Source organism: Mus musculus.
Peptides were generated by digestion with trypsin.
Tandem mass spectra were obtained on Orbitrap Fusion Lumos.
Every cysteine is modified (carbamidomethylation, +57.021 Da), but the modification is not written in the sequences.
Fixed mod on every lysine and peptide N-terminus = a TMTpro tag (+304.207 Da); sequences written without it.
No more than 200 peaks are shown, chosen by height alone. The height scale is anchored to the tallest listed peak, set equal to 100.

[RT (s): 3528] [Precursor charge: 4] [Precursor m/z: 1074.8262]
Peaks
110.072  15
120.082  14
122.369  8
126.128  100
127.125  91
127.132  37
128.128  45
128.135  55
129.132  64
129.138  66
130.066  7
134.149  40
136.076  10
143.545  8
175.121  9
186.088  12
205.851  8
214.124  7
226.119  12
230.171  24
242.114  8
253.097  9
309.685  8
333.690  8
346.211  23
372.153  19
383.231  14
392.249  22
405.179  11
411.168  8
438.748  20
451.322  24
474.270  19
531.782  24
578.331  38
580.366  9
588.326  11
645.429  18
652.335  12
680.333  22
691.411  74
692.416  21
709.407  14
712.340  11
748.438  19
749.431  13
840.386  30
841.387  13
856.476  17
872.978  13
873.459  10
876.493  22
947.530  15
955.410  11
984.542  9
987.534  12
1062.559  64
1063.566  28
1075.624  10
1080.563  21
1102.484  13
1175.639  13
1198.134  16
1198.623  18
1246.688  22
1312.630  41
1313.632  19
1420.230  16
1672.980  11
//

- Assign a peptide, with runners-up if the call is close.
  SWLGQADLALVGLSADHVWLDKPLFDQAESSYR
Chance of being right: 99%

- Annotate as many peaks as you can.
  110.072 -> imm H, 120.082 -> imm F, 126.128 -> reporter ion, 127.125 -> reporter ion, 127.132 -> reporter ion, 128.128 -> reporter ion, 128.135 -> reporter ion, 129.132 -> reporter ion, 129.138 -> reporter ion, 134.149 -> reporter ion, 136.076 -> imm Y, 175.121 -> y1, 186.088 -> int(GQ), 372.153 -> int(GQAD), 392.249 -> b1, 578.331 -> b2, 691.411 -> b3, 692.416 -> b3 isotope, 712.340 -> y6, 748.438 -> b4, 840.386 -> y7, 841.387 -> y7 isotope, 872.978 -> y12++, 876.493 -> b5, 947.530 -> b6, 955.410 -> y8, 1062.559 -> b7, 1063.566 -> b7 isotope, 1102.484 -> y9, 1175.639 -> b8, 1198.134 -> y17++, 1246.688 -> b9, 1312.630 -> y11, 1313.632 -> y11 isotope